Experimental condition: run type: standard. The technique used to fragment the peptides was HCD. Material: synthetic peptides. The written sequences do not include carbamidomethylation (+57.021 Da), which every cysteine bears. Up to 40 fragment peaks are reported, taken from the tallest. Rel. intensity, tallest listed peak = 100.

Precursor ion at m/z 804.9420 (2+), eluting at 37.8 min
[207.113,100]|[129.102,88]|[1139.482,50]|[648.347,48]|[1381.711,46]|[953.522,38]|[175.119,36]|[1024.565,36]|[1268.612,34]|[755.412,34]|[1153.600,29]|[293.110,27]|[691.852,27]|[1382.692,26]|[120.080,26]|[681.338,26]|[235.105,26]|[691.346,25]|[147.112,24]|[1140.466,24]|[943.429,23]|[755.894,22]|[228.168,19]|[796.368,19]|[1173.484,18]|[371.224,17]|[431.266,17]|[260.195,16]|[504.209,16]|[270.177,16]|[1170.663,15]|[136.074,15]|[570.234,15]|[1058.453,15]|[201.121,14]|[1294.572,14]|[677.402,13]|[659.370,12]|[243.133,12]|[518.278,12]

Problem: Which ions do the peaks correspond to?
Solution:
- 175.119: y1 +R
- 431.266: y3 +KQ
- 677.402: y5 +FV
- 953.522: y7 +FE
- 1024.565: y8 +A
- 1153.600: y9 +E
- 1268.612: y10 +D
- 1381.711: y11 +L
- 691.346: y11^2+
- 755.412: y12^2+ +K
- 228.168: b2 +VK
- 120.080: F immonium
- 691.852: y11^2+ isotope

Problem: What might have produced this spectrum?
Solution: VKLDEAFEFVKQR
Probability correct: 0.99